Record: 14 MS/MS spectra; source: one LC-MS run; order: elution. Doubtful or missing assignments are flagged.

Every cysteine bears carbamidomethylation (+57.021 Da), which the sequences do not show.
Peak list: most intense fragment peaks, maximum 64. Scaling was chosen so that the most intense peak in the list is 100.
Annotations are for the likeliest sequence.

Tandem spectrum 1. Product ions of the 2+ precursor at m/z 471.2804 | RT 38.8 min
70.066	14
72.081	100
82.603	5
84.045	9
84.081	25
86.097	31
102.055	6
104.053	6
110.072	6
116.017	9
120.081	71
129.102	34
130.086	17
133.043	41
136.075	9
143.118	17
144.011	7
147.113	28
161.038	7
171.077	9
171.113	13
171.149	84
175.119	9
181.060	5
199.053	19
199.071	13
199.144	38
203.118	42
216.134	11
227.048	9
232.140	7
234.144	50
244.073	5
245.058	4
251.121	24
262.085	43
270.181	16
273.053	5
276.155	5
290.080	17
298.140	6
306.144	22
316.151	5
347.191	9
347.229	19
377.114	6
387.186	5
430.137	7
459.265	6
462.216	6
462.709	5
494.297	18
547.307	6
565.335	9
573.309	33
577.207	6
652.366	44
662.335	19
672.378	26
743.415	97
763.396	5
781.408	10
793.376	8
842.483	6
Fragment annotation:
175.119  y1 +R
232.140  y2 +G
459.265  y4 +NI
573.309  y5 +N
672.378  y6 +V
743.415  y7 +A
842.483  y8 +V
199.144  b2 +VV
270.181  b3 +A
171.149  a2
72.081  imm(V)
86.097  imm(L/I)
Sequence: VVAVNNIGR - 99%
Elemental formula: C40H72N14O12
Taxon: Mus musculus
Probable second peptide in the scan: CESAFLSK, charge 2, m/z 471.22; its peaks: y1 147.113, y2 234.144, b2 290.080, y3 347.229, b3 377.114, y4 494.297, y5 565.335, y6 652.366, y7 781.408

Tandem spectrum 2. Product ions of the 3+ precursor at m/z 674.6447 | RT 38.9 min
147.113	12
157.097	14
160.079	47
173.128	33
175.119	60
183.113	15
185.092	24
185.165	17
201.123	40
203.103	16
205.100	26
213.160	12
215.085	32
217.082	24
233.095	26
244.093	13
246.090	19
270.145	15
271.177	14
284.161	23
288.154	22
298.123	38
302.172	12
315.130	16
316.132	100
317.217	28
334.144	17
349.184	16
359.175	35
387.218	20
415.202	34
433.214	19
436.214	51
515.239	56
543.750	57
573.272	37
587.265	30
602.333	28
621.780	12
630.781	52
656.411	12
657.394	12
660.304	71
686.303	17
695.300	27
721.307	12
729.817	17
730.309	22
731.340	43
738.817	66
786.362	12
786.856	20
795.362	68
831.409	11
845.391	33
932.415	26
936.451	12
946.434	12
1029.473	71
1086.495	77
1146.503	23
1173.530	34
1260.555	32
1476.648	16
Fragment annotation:
175.119  y1 +R
349.184  y3 +SS
436.214  y4 +S
573.272  y5 +H
660.304  y6 +S
731.340  y7 +A
845.391  y8 +N
932.415  y9 +S
1029.473  y10 +P
515.239  y10^2
1086.495  y11 +G
543.750  y11^2
1173.530  y12 +S
587.265  y12^2
1260.555  y13 +S
630.781  y13^2
695.300  y14^2 +E
1476.648  y15 +S
738.817  y15^2
795.362  y16^2 +L
233.095  b2 +MT
334.144  b3 +T
433.214  b4 +V
621.780  y13-H2O^2
686.303  y14-H2O^2
729.817  y15-H2O^2
730.309  y15-NH3^2
786.362  y16-H2O^2
786.856  y16-NH3^2
215.085  b2-H2O
316.132  b3-H2O
415.202  b4-H2O
205.100  a2
157.097  int. PS-CO
173.128  int. TV-CO
183.113  int. TV-H2O
185.092  int. PS
185.165  int. VL-CO
201.123  int. TV
203.103  int. TT
213.160  int. VL
217.082  int. SE
284.161  int. TTV-H2O
302.172  int. TTV
Sequence: MTTVLSESSGPSNASHSSSR - 99%
Elemental formula: C79H132N26O34S
Taxon: Mus musculus

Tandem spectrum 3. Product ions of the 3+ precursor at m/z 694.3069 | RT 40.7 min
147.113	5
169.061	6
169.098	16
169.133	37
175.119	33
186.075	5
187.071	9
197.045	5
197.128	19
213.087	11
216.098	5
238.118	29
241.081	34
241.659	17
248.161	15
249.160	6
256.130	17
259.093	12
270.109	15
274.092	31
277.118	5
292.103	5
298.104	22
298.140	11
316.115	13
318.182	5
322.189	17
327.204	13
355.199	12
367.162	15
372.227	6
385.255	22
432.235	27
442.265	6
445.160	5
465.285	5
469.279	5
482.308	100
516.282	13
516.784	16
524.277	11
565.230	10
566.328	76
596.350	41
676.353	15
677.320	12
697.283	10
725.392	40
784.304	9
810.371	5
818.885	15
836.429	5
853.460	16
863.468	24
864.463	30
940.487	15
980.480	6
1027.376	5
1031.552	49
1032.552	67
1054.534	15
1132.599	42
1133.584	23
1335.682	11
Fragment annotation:
175.119  y1 +R
385.255  y3 +PL
482.308  y4 +P
241.659  y4^2
596.350  y5 +N
725.392  y6 +E
853.460  y7 +Q
940.487  y8 +S
1054.534  y9 +N
818.885  y15^2
187.071  b2 +EG
316.115  b3 +E
445.160  b4 +E
1027.376  b10
465.285  y4-NH3
836.429  y7-NH3
810.371  y15-NH3^2
169.061  b2-H2O
298.104  b3-H2O
270.109  int. GPD
367.162  int. PGPD
Sequence: EGEEPGPDSENSQENPPLR - 99%
Elemental formula: C84H129N25O37
Taxon: Mus musculus
Probable second peptide in the scan: ASPVPAPAEPPPQK, charge 2, m/z 693.38; its peaks: y1 147.113, b3 256.130, b4 355.199, y3 372.227, y4 469.279, y5 566.328, y8 863.468, y10 1031.552

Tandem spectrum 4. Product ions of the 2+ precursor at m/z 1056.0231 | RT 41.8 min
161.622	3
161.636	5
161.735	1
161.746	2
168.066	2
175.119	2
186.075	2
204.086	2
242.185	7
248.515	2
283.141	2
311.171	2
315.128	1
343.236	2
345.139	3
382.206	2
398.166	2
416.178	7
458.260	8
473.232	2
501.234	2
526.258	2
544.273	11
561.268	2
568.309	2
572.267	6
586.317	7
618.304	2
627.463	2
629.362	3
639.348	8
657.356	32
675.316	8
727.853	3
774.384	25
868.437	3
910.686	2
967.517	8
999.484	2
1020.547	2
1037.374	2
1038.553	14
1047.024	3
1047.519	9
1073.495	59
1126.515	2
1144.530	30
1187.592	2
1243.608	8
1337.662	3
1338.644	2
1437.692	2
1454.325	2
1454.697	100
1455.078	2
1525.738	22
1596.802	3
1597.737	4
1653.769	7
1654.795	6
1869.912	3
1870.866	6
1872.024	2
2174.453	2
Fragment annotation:
175.119  y1 +R
561.268  y6
618.304  y7 +G
675.316  y8 +G
774.384  y9 +V
1073.495  y12 +PSD
1144.530  y13 +A
1243.608  y14 +V
1454.697  y16 +PN
727.853  y16^2
1525.738  y17 +A
1653.769  y19 +GA
999.484  y22^2 +KTD
242.185  b2 +IK
343.236  b3 +T
458.260  b4 +D
586.317  b6 +GA
657.356  b7 +A
967.517  b10 +PNV
1038.553  b11 +A
568.309  b12^2 +P
1337.662  b14 +SD
1126.515  y13-H2O
639.348  b7-H2O
1020.547  b11-H2O
629.362  a7
1047.024  parent-H2O^2
1047.519  parent-NH3^2
283.141  int. APN
311.171  int. PNV
315.128  int. DGAA
345.139  int. TDGA
382.206  int. APNV
Sequence: IKTDGAAPNVAPSDVGGGGGTNR - 99%
Elemental formula: C86H143N29O33
Taxon: Mus musculus

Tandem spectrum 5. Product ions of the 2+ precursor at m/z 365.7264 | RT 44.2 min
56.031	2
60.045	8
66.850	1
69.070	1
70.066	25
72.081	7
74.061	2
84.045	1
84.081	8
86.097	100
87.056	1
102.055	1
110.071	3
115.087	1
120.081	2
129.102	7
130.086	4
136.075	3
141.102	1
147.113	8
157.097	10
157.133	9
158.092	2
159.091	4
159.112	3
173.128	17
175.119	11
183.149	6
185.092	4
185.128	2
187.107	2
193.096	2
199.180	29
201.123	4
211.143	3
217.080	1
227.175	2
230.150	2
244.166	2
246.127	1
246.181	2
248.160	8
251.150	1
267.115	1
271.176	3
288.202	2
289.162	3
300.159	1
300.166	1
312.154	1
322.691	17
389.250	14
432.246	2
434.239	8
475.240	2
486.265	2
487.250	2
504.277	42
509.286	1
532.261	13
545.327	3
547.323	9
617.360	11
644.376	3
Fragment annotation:
147.113  y1 +K
246.181  y2 +V
504.277  y5 +GSN
617.360  y6 +I
227.175  b2 +II
129.102  y1-H2O
130.086  y1-NH3
486.265  y5-H2O
487.250  y5-NH3
199.180  a2
60.045  imm(S)
72.081  imm(V)
84.081  imm(K-NH3)
86.097  imm(L/I)
87.056  imm(N)
Sequence: IIGSNVK - 80%

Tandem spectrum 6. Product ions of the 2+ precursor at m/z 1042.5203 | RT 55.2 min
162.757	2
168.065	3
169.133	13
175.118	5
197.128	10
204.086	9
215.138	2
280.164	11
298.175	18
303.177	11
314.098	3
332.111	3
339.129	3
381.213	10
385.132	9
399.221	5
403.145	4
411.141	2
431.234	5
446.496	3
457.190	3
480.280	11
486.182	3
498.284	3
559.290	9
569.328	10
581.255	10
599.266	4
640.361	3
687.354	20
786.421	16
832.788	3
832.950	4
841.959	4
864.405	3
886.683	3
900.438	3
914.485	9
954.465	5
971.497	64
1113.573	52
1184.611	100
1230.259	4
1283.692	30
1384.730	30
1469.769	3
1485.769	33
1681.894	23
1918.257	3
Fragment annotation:
175.118  y1 +R
303.177  y2 +Q
431.234  y3 +Q
559.290  y4 +Q
687.354  y5 +Q
786.421  y6 +V
914.485  y7 +Q
971.497  y8 +G
1113.573  y10 +AA
1184.611  y11 +A
1283.692  y12 +V
1384.730  y13 +T
1485.769  y14 +T
1681.894  y16 +PV
332.111  b3 +EDS
403.145  b4 +A
599.266  b6 +PV
900.438  b9 +TTV
954.465  y8-NH3
832.950  y16-NH3^2
314.098  b3-H2O
385.132  b4-H2O
581.255  b6-H2O
169.133  int. PV-CO
197.128  int. PV
280.164  int. PVT-H2O
298.175  int. PVT
399.221  int. PVTT
569.328  int. PVTTVA
Sequence: EDSAPVTTVAAAGQVQQQQR - 99%
Elemental formula: C85H142N28O33
Taxon: Mus musculus

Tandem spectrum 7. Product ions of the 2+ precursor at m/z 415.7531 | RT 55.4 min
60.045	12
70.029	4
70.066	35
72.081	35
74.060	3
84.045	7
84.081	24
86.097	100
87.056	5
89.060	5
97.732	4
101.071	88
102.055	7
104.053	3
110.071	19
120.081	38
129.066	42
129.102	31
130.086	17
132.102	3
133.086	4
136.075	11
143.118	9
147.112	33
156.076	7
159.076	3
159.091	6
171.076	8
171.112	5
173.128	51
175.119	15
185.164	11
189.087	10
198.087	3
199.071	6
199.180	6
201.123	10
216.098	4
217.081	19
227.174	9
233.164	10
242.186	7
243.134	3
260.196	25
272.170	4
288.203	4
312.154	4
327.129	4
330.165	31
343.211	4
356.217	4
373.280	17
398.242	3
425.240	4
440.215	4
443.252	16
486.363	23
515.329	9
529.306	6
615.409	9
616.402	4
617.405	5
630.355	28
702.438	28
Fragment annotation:
147.112  y1 +K
260.196  y2 +L
373.280  y3 +I
486.363  y4 +I
615.409  y5 +E
702.438  y6 +S
129.066  b2 +GA
216.098  b3 +S
129.102  y1-H2O
130.086  y1-NH3
242.186  y2-H2O
343.211  y6-NH3^2
198.087  b3-H2O
327.129  b4-H2O
440.215  b5-H2O
101.071  a2
159.076  int. AS
189.087  int. SE-CO
199.071  int. SE-H2O
199.180  int. II-CO
217.081  int. SE
227.174  int. II
243.134  int. EI
312.154  int. SEI-H2O
330.165  int. SEI
356.217  int. EII
443.252  int. SEII
60.045  imm(S)
84.045  imm(E-H2O)
84.081  imm(K-NH3)
86.097  imm(L/I)
102.055  imm(E)
Sequence: GASEIILK - 50%; or GASEILLK - 50%
These differ only by I and L, which have the same mass.

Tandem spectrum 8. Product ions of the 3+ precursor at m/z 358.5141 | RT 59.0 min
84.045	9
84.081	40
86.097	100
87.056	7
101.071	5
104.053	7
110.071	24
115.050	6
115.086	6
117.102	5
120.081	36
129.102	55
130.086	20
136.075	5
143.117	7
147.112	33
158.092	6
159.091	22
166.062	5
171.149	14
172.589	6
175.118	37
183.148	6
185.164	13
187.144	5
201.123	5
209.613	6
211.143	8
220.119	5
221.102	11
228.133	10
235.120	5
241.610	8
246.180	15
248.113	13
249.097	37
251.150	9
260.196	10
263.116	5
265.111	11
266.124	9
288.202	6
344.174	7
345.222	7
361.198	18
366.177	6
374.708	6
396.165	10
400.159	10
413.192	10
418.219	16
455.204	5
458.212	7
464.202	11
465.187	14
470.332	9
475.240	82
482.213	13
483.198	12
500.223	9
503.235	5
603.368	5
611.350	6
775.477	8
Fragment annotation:
175.118  y1 +R
361.198  y2 +W
418.219  y3 +G
209.613  y3^2
475.240  y4 +G
266.124  b2 +QH
413.192  b3 +F
500.223  b4 +S
158.092  y1-NH3
344.174  y2-NH3
172.589  y2-NH3^2
458.212  y4-NH3
248.113  b2-H2O
249.097  b2-NH3
396.165  b3-NH3
482.213  b4-H2O
483.198  b4-NH3
241.610  b4-H2O^2
101.071  a1
87.056  int. GG-CO
115.050  int. GG
84.045  imm(Q-NH3)
110.071  imm(H)
120.081  imm(F)
159.091  imm(W)
Sequence: QHFSVGGWR - 99%
Elemental formula: C49H68N16O12
Taxon: Mus musculus

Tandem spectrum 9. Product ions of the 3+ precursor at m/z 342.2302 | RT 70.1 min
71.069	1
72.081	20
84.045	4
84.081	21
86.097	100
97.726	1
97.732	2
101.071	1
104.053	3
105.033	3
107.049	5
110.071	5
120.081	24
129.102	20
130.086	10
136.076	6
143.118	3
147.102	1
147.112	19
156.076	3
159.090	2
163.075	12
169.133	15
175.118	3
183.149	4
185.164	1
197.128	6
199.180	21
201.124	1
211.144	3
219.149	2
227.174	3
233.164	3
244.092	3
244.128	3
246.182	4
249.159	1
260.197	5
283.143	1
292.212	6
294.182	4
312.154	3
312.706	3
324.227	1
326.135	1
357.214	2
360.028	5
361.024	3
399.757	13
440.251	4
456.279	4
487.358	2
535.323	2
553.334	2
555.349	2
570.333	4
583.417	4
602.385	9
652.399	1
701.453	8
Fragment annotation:
147.112  y1 +K
246.182  y2 +V
487.358  y4 +KL
602.385  y5 +D
701.453  y6 +V
399.757  y7^2 +P
227.174  b2 +II
324.227  b3 +P
129.102  y1-H2O
130.086  y1-NH3
199.180  a2
169.133  int. PV-CO
183.149  int. IP-CO
197.128  int. PV
211.144  int. IP
244.128  int. DK
312.154  int. PVD
357.214  int. DKL
440.251  int. PVDK
456.279  int. VDKL
553.334  int. PVDKL
652.399  int. PVDKLV
72.081  imm(V)
84.081  imm(K-NH3)
86.097  imm(L/I)
Sequence: IIPVDKLVK - 99%
Elemental formula: C49H89N11O12
Taxon: Mus musculus

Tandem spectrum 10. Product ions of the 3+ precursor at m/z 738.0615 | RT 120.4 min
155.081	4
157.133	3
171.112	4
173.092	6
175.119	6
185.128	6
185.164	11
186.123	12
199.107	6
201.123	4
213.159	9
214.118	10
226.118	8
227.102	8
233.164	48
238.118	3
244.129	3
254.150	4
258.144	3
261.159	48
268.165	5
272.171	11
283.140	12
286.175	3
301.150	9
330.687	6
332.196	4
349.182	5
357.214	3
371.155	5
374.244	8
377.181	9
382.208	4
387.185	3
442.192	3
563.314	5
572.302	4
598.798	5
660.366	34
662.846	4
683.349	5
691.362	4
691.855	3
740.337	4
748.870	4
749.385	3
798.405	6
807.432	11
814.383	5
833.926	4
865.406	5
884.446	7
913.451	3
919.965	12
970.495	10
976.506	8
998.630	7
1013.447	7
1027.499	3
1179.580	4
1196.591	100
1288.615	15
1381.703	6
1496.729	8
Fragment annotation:
175.119  y1 +R
349.182  y3 +SS
563.314  y5 +TI
660.366  y6 +P
330.687  y6^2
807.432  y7 +F
970.495  y8 +Y
1196.591  y10 +PE
598.798  y10^2
662.846  y11^2 +K
1381.703  y12 +G
691.362  y12^2
1496.729  y13 +D
748.870  y13^2
798.405  y14^2 +V
833.926  y15^2 +A
884.446  y16^2 +T
919.965  y17^2 +A
976.506  y18^2 +I
261.159  b2 +LF
374.244  b3 +I
233.164  a2
155.081  int. AT-H2O
157.133  int. IA-CO
171.112  int. AV
173.092  int. AT
185.128  int. IA
186.123  int. GK
199.107  int. PT
201.123  int. IS
226.118  int. ATA-H2O
227.102  int. PE
244.129  int. ATA
268.165  int. IAT-H2O
286.175  int. IAT
301.150  int. DGK
332.196  int. FIA
357.214  int. IATA
387.185  int. TAVD
Sequence: LFIATAVDGKPEYFPTISSR - 99%
Elemental formula: C103H158N24O30
Taxon: Mus musculus

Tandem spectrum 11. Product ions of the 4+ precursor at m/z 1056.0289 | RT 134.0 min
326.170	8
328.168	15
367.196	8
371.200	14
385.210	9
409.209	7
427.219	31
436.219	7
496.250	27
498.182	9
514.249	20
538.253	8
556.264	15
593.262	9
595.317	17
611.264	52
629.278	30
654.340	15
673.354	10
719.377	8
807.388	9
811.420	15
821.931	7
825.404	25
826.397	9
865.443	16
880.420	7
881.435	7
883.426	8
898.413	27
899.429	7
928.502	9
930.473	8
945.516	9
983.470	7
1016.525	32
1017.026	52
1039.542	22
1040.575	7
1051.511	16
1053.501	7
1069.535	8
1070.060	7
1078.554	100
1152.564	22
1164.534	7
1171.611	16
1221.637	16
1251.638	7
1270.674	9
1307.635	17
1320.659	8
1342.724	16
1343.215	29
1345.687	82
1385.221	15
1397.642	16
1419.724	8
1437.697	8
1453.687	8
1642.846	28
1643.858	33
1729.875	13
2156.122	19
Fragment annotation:
371.200  y3 +HSK
945.516  y8
1345.687  y12
673.354  y12^2
1642.846  y15 +PSL
821.931  y15^2
1729.875  y16 +S
865.443  y16^2
2156.122  y20
1078.554  y20^2
719.377  y20^3
1171.611  y22^2 +SV
1270.674  y24^2 +VV
629.278  b6
898.413  b9 +PAT
1453.687  b14
928.502  y8-NH3
1069.535  y20-H2O^2
1070.060  y20-NH3^2
498.182  b5-H2O
611.264  b6-H2O
880.420  b9-H2O
1051.511  parent-H2O^4
326.170  int. PEV
328.168  int. PMV
367.196  int. PATP
385.210  int. PSSL
427.219  int. TPEV
514.249  int. PSLES
556.264  int. PEVTE
1643.858  y15 M+1
Sequence: DEPSSLPATPEVTEPMVVSVPSLESPSLPESSPNHILHSK - 90%
Elemental formula: C184H294N46O65S
Taxon: Mus musculus

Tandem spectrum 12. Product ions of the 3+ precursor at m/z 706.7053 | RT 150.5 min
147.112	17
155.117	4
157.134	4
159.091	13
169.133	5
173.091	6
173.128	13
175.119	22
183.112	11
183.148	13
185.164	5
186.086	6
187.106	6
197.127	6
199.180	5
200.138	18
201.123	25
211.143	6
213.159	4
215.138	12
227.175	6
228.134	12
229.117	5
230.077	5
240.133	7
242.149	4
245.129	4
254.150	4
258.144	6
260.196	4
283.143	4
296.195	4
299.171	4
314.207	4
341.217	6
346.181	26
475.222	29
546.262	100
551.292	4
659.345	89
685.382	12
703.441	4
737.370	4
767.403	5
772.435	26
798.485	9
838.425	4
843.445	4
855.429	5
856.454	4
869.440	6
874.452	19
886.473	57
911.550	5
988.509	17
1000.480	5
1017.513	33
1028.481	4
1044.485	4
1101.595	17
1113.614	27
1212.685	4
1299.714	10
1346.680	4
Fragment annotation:
175.119  y1 +R
346.181  y3 +NG
475.222  y4 +E
546.262  y5 +A
659.345  y6 +L
772.435  y7 +L
886.473  y8 +N
1017.513  y9 +M
258.144  b2 +EK
874.452  b8
988.509  b9 +N
1101.595  b10 +L
551.292  b10^2
1346.680  b12 +MN
869.440  y8-NH3
1000.480  y9-NH3
240.133  b2-H2O
856.454  b8-H2O
173.091  int. TA
183.148  int. PL-CO
186.086  int. AN
197.127  int. LT-H2O
199.180  int. LL-CO
200.138  int. NL-CO
211.143  int. PL
215.138  int. LT
227.175  int. LL
228.134  int. NL
299.171  int. ANL
341.217  int. NLL
Sequence: EKFSPLTANLMNLLAENGR - 99%
Elemental formula: C92H152N26O29S
Taxon: Mus musculus

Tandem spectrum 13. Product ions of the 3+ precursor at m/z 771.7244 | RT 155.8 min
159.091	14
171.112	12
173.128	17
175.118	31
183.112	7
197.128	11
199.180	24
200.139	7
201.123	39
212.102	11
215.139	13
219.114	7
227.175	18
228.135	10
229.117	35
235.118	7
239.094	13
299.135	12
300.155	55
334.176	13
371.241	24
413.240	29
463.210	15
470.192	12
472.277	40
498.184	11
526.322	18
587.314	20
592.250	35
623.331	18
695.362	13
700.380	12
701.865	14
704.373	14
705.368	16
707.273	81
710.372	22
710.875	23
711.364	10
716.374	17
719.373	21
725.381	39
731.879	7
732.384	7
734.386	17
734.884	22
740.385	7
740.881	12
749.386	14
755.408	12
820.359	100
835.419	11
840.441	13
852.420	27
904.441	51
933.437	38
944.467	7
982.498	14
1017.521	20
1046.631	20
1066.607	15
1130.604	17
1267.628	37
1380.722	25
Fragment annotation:
175.118  y1 +R
463.210  y4 +CGA
592.250  y5 +E
707.273  y6 +D
820.359  y7 +L
933.437  y8 +L
1267.628  b11
1380.722  b12 +L
299.135  b3-H2O
Sequence: STQVPHFLLEDLLLDECGAR - 90%
Elemental formula: C101H161N27O33S
Taxon: Mus musculus

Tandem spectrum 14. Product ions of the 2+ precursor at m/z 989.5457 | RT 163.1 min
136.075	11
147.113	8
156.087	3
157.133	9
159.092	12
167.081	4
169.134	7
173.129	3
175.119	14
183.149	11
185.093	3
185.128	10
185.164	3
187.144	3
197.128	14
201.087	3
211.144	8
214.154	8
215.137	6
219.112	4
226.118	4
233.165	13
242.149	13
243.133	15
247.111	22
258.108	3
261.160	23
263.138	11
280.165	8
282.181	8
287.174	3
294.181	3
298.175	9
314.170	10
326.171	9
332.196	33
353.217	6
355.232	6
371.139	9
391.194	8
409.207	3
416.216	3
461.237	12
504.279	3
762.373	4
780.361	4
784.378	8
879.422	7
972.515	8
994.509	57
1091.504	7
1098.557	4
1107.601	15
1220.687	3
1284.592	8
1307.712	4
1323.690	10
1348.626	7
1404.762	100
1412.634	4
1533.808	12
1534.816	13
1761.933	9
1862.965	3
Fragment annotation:
175.119  y1 +R
784.378  y6
994.509  y8 +PL
1107.601  y9 +L
1220.687  y10 +L
1307.712  y11 +S
1404.762  y12 +P
1533.808  y13 +E
261.160  b2 +LF
332.196  b3 +A
233.165  a2
157.133  int. AL-CO
167.081  int. PS-H2O
183.149  int. LP-CO
185.093  int. PS
185.128  int. AL
211.144  int. LP
215.137  int. LE-CO
219.112  int. FA
243.133  int. LE
280.165  int. PSL-H2O
298.175  int. PSL
314.170  int. ALE
461.237  int. FALE
136.075  imm(Y)
1534.816  y13 M+1
Sequence: LFALEPSLLPLFQYNGR - 99%
Elemental formula: C95H144N22O24
Taxon: Mus musculus

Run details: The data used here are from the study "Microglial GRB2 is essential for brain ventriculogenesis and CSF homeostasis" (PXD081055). Sampled organism(s): Mus musculus. Conditions of this sample: material: whole brain; genotype: microglia-specific Grb2 knockout (Cx3cr1-Cre Grb2 fl/fl); health: hydrocephalus. Proteins were cut into peptides with trypsin. Fragmentation: HCD; instrument: Q Exactive Plus.